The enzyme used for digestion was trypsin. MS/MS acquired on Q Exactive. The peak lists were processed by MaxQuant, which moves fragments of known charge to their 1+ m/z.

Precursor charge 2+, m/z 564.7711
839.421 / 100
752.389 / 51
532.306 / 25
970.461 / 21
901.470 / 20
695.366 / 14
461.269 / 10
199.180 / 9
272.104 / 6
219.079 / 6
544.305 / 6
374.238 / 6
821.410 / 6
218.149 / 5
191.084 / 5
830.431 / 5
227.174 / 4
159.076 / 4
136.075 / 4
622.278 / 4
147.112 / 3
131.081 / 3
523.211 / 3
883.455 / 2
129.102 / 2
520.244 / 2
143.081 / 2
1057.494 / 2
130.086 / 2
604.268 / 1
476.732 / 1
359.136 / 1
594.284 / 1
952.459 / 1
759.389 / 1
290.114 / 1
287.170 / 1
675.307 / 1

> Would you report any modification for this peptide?
No reportable modification.

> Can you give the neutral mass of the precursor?
1127.528 Da, where the mass equals 2 times (m/z − 1.00728).

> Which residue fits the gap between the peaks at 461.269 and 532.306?
Spacing 71.037 -> alanine (A), residue mass 71.037.

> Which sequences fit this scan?
1. ASMSGYASGVAK (prob. 0.99)

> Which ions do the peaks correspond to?
  129.102 y1-H2O
  130.086 y1-NH3
  131.081 a2
  136.075 immonium Y
  147.112 y1
  159.076 b2
  191.084 internal-SM-CO
  218.149 y2
  219.079 internal-SM
  272.104 b3-H2O
  290.114 b3
  359.136 b4-H2O
  374.238 y4
  461.269 y5
  476.732 y10-H2O 2+
  520.244 y11-H2O 2+
  532.306 y6
  695.366 y7
  752.389 y8
  821.410 y9-H2O
  839.421 y9
  952.459 y10-H2O
  970.461 y10
  1057.494 y11